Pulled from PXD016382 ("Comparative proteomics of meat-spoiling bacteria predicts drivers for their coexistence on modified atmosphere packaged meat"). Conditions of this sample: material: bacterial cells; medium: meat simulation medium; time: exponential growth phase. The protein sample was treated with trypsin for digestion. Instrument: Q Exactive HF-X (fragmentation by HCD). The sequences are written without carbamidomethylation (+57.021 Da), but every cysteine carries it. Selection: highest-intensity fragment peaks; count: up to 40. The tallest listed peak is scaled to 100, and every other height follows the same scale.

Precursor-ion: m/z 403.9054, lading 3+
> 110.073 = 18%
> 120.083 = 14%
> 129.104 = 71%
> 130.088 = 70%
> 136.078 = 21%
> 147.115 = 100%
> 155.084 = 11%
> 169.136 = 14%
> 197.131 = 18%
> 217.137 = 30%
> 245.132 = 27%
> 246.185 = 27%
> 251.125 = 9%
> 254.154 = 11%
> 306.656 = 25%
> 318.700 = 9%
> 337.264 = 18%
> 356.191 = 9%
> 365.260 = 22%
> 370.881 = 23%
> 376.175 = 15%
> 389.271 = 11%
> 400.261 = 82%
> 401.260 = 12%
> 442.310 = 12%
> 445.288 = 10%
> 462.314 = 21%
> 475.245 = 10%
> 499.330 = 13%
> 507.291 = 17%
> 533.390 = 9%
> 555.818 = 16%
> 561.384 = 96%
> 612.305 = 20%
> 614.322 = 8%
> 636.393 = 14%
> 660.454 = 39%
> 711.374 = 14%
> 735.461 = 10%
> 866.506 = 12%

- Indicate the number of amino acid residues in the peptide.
  11 amino acid residues.

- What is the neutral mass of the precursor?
  It comes to 1208.694 Da, via (m/z − 1.00728) × 3.

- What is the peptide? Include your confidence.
  VPFMVHVPGVK
P(correct): 0.99

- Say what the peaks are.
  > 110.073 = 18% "immonium H"
> 120.083 = 14% "immonium F"
> 129.104 = 71% "y1-18"
> 130.088 = 70% "y1-17"
> 136.078 = 21% "?"
> 147.115 = 100% "y1"
> 155.084 = 11% "int(PG)"
> 169.136 = 14% "a2"
> 197.131 = 18% "b2"
> 217.137 = 30% "int(PF-28)"
> 245.132 = 27% "int(PF)"
> 246.185 = 27% "y2"
> 251.125 = 9% "?"
> 254.154 = 11% "int(VPG)"
> 306.656 = 25% "?"
> 318.700 = 9% "y6^2"
> 337.264 = 18% "?"
> 356.191 = 9% "b6^2"
> 365.260 = 22% "?"
> 370.881 = 23% "y10^3"
> 376.175 = 15% "int(PFM)"
> 389.271 = 11% "?"
> 400.261 = 82% "y4"
> 401.260 = 12% "?"
> 442.310 = 12% "?"
> 445.288 = 10% "?"
> 462.314 = 21% "?"
> 475.245 = 10% "b4"
> 499.330 = 13% "y5"
> 507.291 = 17% "y9^2"
> 533.390 = 9% "?"
> 555.818 = 16% "y10^2"
> 561.384 = 96% "?"
> 612.305 = 20% "int(PFMVH)"
> 614.322 = 8% "?"
> 636.393 = 14% "y6"
> 660.454 = 39% "?"
> 711.374 = 14% "b6"
> 735.461 = 10% "y7"
> 866.506 = 12% "y8"